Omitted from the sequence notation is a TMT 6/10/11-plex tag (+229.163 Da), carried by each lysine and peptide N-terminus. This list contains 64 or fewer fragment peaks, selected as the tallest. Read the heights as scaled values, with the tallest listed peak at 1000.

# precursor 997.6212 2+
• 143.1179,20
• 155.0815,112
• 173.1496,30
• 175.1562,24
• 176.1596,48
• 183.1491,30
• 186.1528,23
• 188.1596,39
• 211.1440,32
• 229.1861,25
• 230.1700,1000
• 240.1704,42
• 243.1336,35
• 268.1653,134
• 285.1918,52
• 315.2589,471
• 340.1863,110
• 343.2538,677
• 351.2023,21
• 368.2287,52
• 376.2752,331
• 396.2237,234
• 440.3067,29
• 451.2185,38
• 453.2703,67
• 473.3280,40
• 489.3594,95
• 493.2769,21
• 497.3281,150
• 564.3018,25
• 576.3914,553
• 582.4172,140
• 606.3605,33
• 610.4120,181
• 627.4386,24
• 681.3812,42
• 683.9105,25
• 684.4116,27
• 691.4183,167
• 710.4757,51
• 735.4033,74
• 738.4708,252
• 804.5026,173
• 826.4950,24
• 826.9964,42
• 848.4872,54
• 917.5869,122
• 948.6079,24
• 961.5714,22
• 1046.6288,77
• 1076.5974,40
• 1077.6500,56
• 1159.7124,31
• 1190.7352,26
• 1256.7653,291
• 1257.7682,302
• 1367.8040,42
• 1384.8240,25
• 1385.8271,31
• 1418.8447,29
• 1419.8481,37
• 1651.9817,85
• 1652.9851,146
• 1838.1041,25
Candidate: LPGIQPLEILDSIK
Conf.: near certain
Other candidates: nothing close
Mods: only the fixed ones; Formula: C87[13C]8H162N18[15N]2O25; Precursor mass error: +2.5 ppm; Explained intensity: 90%; Backbone bonds with an ion: 13 of 13; Protein's organism: Drosophila melanogaster; Neutral mass: 1993.228 Da; Order taken from the database: none
Matched peaks: {"155.0815": "int. PG", "183.1491": "int. PL-CO", "211.1440": "int. PL", "230.1700": "cleaved tag", "243.1336": "int. LE", "268.1653": "int. PGI", "315.2589": "a1", "340.1863": "int. PLE", "343.2538": "b1", "376.2752": "y1", "396.2237": "int. PGIQ", "440.3067": "b2", "453.2703": "int. PLEI", "489.3594": "y2", "493.2769": "int. PGIQP", "497.3281": "b3", "576.3914": "y3", "582.4172": "a4", "606.3605": "int. PGIQPL", "610.4120": "b4", "681.3812": "int. PLEILD", "683.9105": "y10-H2O++", "684.4116": "y10-H2O++ isotope", "691.4183": "y4", "710.4757": "a5", "738.4708": "b5", "804.5026": "y5", "826.4950": "y13++", "826.9964": "y13++ isotope", "917.5869": "y6", "948.6079": "b7", "1046.6288": "y7", "1077.6500": "b8", "1159.7124": "y8", "1190.7352": "b9", "1256.7653": "y9", "1257.7682": "y9 isotope", "1367.8040": "y10-NH3", "1384.8240": "y10", "1385.8271": "y10 isotope", "1418.8447": "b11", "1419.8481": "b11 isotope", "1651.9817": "y13", "1652.9851": "y13 isotope"}

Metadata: The sample comes from Drosophila melanogaster. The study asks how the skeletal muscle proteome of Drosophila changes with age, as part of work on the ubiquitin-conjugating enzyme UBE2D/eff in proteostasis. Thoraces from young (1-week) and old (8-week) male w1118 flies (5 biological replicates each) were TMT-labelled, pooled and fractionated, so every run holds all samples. Cleaved with trypsin. The peptide ions were fragmented by HCD; the mass spectrometer was Orbitrap Fusion.